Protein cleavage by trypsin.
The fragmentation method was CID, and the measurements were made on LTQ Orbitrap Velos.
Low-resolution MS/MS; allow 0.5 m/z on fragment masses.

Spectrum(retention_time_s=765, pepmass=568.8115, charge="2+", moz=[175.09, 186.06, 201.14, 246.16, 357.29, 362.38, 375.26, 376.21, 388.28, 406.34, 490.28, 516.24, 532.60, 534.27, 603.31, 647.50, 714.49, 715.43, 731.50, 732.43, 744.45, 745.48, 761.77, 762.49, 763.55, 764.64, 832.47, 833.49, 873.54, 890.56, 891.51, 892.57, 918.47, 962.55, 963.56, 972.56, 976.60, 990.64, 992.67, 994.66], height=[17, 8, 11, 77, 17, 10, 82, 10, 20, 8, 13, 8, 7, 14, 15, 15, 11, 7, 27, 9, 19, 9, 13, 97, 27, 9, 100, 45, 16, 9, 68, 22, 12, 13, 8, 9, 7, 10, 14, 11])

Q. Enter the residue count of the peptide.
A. 7 residues.

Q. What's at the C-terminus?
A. Arginine (R).

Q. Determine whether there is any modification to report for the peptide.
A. Affirmative: an iTRAQ 8-plex tag on the N-terminus.

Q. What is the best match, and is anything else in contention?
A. [+304.2054]-TQLDEAR (confidence 0.99)

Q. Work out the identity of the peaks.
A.
y1: 175.09
y2: 246.16
y3-H2O or y6-H2O^2+: 357.29
y3: 375.26
y3 isotope: 376.21
b1: 406.34
y4: 490.28
b2: 534.27
y5: 603.31
b3: 647.50
y6: 731.50
y6 isotope: 732.43
b4-H2O: 744.45
b4: 762.49
b4 isotope: 763.55
b5-H2O: 873.54
b5: 891.51
b5 isotope: 892.57
b6: 962.55
b6 isotope: 963.56

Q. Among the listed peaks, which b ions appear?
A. b1, b2, b3, b4, b5 and b6.

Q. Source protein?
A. E3 ubiquitin-protein ligase BRE1B (Rnf40, Q8CJB9, Rattus norvegicus), residues 408 to 414.

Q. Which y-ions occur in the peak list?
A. y1, y2, y3, y4, y5 and y6.

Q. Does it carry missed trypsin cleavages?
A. Zero missed sites.